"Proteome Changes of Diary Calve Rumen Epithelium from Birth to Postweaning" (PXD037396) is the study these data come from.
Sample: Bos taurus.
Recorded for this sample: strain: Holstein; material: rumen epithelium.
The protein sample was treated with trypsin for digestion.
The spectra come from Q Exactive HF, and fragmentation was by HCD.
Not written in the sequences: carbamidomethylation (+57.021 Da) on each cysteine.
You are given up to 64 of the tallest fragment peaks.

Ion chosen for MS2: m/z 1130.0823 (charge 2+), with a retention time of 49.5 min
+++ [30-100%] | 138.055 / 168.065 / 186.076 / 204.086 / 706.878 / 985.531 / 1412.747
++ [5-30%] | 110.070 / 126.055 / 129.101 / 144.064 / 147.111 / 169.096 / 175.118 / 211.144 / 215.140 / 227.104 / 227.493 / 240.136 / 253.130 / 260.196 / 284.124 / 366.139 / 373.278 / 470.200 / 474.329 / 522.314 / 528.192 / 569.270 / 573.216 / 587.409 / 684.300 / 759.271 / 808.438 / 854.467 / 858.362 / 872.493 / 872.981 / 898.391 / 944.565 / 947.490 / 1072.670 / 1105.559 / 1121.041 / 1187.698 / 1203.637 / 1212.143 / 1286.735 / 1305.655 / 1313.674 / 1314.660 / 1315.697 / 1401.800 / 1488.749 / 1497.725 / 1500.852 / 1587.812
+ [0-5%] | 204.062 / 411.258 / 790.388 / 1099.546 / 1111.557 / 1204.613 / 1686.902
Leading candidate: SSDPEGWVDVDKNSGVITILK
Estimated probability: 99%
Other possibilities: nothing close
PTMs: none
Precursor error: +3.1 ppm
Protein: Desmocollin-2 (DSC2, P33545)
Protein's organism: Bos taurus
Observed mass: 2258.150 Da
Residues the ladder does not order: S1-D3, P4-E5, D9-V10, N13-V16
Matched peaks: 129.101 [y1-H2O], 147.111 [y1], 260.196 [y2], 284.124 [internal PEG], 373.278 [y3], 470.200 [internal PEGW], 474.329 [y4], 569.270 [internal PEGWV], 573.216 [b6], 587.409 [y5], 684.300 [internal PEGWVD], 858.362 [b8], 872.493 [y16 2+], 944.565 [y9], 985.531 [y18 2+], 1072.670 [y10], 1187.698 [y11], 1401.800 [y13], 1500.852 [y14]